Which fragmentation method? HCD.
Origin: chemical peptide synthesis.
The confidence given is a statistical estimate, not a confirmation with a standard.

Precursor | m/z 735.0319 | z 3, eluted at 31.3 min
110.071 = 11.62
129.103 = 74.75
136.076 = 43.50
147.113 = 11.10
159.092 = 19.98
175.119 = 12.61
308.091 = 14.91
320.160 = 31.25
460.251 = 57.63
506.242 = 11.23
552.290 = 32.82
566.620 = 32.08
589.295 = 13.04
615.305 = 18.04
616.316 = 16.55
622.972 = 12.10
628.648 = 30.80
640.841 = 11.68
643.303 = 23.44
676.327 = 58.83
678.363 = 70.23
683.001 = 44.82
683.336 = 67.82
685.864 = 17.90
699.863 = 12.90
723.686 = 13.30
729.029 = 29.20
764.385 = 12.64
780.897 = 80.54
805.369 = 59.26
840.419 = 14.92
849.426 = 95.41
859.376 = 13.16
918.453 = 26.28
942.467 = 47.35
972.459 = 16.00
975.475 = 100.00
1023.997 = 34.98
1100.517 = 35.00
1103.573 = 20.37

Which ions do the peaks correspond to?
175.119 is y_1 +R | 460.251 is y_4 +PTS | 589.295 is y_5 +E | 676.327 is y_6 +S | 805.369 is y_7 +E | 918.453 is y_8 +L | 975.475 is y_9 +G | 1103.573 is y_10 +K | 552.290 is y_10(2+) | 616.316 is y_11(2+) +Q | 780.897 is y_14(2+) +SEL | 849.426 is y_15(2+) +H | 942.467 is y_16(2+) +W | 628.648 is y_16(3+) | 1023.997 is y_17(2+) +Y | 683.001 is y_17(3+) | 320.160 is b_3 +GVY | 506.242 is b_4 +W | 643.303 is b_5 +H | 859.376 is b_7 +SE | 972.459 is b_8 +L | 1100.517 is b_9 +Q | 699.863 is b_12(2+) +KGL | 764.385 is b_13(2+) +E | 840.419 is y_15-H2O(2+) | 129.103 is a_2 | 615.305 is a_5 | 729.029 is precursor-H2O(3+) | 110.071 is imm. H | 136.076 is imm. Y | 159.092 is imm. W | 683.336 is y_17(3+) iso1

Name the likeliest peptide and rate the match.
1. GVYWHSELQKGLESEPTSR (confidence 99%)